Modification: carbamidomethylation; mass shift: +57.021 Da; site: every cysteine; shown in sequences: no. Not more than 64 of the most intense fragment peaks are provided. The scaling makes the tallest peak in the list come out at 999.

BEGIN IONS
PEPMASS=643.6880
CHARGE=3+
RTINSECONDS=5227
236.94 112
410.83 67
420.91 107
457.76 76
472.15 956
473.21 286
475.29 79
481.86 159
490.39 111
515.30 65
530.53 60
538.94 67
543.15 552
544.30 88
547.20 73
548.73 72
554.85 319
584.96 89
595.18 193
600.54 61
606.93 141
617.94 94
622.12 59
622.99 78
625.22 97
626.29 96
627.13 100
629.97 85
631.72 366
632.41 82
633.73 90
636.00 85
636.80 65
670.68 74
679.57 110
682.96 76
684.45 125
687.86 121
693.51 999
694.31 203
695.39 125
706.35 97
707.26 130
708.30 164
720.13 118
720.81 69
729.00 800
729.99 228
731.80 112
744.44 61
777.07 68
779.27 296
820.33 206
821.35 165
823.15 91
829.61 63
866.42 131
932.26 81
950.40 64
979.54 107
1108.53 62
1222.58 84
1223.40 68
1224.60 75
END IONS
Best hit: LPN[+0.9840]GLVIASLENYAPLSR at M+1
Certainty: 90%
Lower-ranked matches: n/a
Modified residues: deamidation on N3
Calculated mass: 1927.0415 Da
Explained intensity: 58%
Bonds covered: 9 of 17
Precursor neutral mass: 1928.042 Da (M+1 peak)
Order taken from the database: L1-V6, P15-R18
Identified fragments: 410.83 y7 2+, 472.15 y4, 473.21 y4 isotope, 475.29 y8 2+, 490.39 b10 2+, 543.15 y5, 544.30 y5 isotope, 554.85 b11 2+, 595.18 b6, 684.45 b13-H2O 2+, 693.51 b13 2+, 706.35 y6, 708.30 b7, 729.00 b14 2+, 779.27 b8, 820.33 y7, 866.42 b9, 932.26 y8-NH3, 979.54 b10, 1108.53 b11, 1222.58 b12, 1223.40 b12 isotope

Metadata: The peptides come from proteins digested with trypsin. Tandem mass spectra were obtained by CID. Low-resolution MS/MS; allow 0.5 m/z on fragment masses.